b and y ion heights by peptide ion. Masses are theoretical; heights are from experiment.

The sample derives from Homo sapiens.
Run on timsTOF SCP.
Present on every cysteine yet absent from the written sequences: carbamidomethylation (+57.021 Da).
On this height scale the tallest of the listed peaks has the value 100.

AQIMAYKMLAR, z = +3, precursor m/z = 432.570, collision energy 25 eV
[246.156,54] <y2+>,[309.691,78] <y5++>,[359.240,37] <y3+>,[391.223,100] <y6++>,[426.742,91] <y7++>
[490.281,75] <y4+>,[492.262,64] <y8++>,[548.804,70] <y9++>,[618.376,39] <y5+>,[781.439,30] <y6+>
[852.476,53] <y7+>,[983.516,36] <y8+>

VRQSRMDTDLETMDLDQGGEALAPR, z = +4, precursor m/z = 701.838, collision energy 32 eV
[264.169,72] <y5++>,[272.172,90] <y2+>,[343.209,38] <y3+>,[437.222,57] <b7++>,[456.293,56] <y4+>
[487.745,26] <b8++>,[507.254,62] <y10++>,[527.330,100] <y5+>,[545.259,51] <b9++>,[601.801,64] <b10++>
[656.373,48] <y6+>,[666.322,43] <b11++>,[713.394,27] <y7+>,[716.846,43] <b12++>,[770.416,88] <y8+>
[782.366,72] <b13++>,[839.880,47] <b14++>,[896.422,16] <b15++>,[898.474,54] <y9+>,[953.935,28] <b16++>
[1013.501,30] <y10+>,[1017.965,54] <b17++>,[1126.585,38] <y11+>,[1241.612,28] <y12+>

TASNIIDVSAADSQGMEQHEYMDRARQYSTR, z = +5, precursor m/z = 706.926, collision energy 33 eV
[260.124,41] <b3+>,[276.167,43] <y2+>,[363.199,39] <y3+>,[374.167,27] <b4+>,[441.233,76] <y7++>
[487.251,100] <b5+>,[519.284,53] <y8++>,[600.335,18] <b6+>,[715.362,38] <b7+>,[788.370,28] <y12++>
[810.422,24] <y6+>,[814.430,45] <b8+>,[978.442,61] <b19++>,[1037.560,12] <y8+>